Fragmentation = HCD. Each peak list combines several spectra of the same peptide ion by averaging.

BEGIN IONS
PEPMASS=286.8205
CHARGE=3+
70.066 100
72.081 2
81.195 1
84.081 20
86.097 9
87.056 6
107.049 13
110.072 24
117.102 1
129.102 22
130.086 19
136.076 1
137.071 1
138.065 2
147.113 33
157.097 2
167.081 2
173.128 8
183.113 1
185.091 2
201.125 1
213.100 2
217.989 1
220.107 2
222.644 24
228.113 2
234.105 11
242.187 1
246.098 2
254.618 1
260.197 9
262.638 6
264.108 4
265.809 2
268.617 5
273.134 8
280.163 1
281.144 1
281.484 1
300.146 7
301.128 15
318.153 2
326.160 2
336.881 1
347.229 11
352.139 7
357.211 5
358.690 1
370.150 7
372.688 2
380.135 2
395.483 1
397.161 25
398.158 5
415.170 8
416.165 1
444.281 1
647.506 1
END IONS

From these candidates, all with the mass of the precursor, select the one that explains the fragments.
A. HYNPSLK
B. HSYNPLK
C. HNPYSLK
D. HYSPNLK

It is A, HYNPSLK.

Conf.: firm
Marked peaks: 70.066 = imm P, 84.081 = imm K-NH3, 86.097 = imm L/I, 87.056 = imm N, 110.072 = imm H, 129.102 = y1-H2O, 130.086 = y1-NH3, 136.076 = imm Y, 147.113 = y1, 157.097 = int. PS-CO, 167.081 = int. PS-H2O, 173.128 = int. SL-CO, 183.113 = int. SL-H2O, 185.091 = int. PS, 201.125 = int. SL, 222.644 = y4++, 242.187 = y2-H2O, 260.197 = y2, 273.134 = a2, 281.144 = parent-NH3+++, 301.128 = b2, 347.229 = y3, 397.161 = b3-H2O, 398.158 = b3-H2O isotope, 415.170 = b3, 444.281 = y4